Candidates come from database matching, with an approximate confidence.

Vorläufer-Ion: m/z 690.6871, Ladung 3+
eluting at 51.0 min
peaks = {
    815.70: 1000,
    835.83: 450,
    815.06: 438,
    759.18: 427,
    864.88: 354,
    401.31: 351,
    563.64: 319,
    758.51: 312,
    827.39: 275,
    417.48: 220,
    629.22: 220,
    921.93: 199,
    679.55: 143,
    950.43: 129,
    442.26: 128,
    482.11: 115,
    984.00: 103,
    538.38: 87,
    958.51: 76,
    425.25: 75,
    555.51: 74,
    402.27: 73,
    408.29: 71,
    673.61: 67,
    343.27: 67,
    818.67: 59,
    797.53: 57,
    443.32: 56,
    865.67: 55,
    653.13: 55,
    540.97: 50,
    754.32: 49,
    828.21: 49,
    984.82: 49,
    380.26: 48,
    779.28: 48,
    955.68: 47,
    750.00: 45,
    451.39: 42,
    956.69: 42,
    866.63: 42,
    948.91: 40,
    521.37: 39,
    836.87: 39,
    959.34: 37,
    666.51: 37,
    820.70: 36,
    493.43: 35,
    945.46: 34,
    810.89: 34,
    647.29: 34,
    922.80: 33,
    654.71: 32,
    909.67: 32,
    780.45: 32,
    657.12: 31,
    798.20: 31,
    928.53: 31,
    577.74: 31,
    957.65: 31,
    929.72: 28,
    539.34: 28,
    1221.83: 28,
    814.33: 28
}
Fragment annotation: y3 401.31, y4²⁺ 417.48, y5²⁺ 482.11, y6²⁺ 563.64, y7²⁺ 629.22, y9²⁺ 758.51, y10²⁺ 815.06, y11²⁺ 864.88, y12²⁺ 921.93, y13²⁺ 950.43, b4 343.27, b5 442.26, b6 555.51, b9 945.46, b12²⁺ 835.83, b5-NH3 425.25, b6-NH3 538.38, y3 M+1 402.27, b6-NH3 M+1 539.34
Candidates, best first:
- NGGNVLQMMYEK(tmtpro)PER (0.99)
Modifications: a TMTpro tag on K12
Chemical formula: C82[13C]7H145N23[15N]2O27S2
Theoretical neutral mass: 2069.0359 Da
Precursor mass error: +1.7 ppm
Backbone bonds with an ion: 10 of 14
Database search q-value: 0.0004
From protein: Deoxycytidine kinase (DCK, P27707)
Measured neutral mass: 2069.039 Da
Residues the ladder does not order: N1-G2, Q7-M8, P13-R15

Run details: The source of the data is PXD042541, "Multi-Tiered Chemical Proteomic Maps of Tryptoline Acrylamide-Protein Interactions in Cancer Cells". Origin (species): Homo sapiens. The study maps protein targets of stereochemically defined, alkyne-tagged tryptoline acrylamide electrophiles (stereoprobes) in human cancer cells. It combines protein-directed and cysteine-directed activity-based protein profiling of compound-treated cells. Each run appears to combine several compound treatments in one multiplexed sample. Sample details: strain: Ramos; material: cells. Proteins were cut into peptides with trypsin. Ions fragmented via CID. The fragment scans are low resolution (about ±0.5 m/z).